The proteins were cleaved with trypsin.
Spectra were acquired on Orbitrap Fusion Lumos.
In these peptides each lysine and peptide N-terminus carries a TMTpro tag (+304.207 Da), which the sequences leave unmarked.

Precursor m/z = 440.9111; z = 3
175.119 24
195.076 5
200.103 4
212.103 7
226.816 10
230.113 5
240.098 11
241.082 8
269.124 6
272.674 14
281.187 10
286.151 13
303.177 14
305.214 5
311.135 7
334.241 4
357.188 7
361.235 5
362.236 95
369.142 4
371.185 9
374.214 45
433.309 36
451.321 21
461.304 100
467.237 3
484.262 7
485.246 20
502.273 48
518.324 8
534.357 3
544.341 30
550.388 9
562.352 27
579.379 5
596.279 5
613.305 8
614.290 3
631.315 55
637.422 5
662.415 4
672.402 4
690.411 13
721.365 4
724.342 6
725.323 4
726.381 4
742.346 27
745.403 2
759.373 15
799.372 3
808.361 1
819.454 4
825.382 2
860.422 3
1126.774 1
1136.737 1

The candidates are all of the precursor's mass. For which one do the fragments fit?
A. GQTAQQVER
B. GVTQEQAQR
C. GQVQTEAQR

(B)
Match counts for b and y ions: 2 for A, 12 for B and 4 for C.

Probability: 99%
Peaks accounted for:
y1 175.119
internal-QA 200.103
internal-TQ-H2O 212.103
internal-TQ 230.113
y2-NH3 286.151
y2 303.177
whole tag 305.214
a1 334.241
y3-NH3 357.188
b1 362.236
y6-H2O^2+ 371.185
y3 374.214
a2 433.309
b2 461.304
y4-H2O 484.262
y4-NH3 485.246
y4 502.273
a3 534.357
b3-H2O 544.341
b3 562.352
y5-H2O 613.305
y5-NH3 614.290
y5 631.315
a4 662.415
b4-H2O 672.402
b4 690.411
y6-NH3 742.346
y6 759.373
b5 819.454
y7 860.422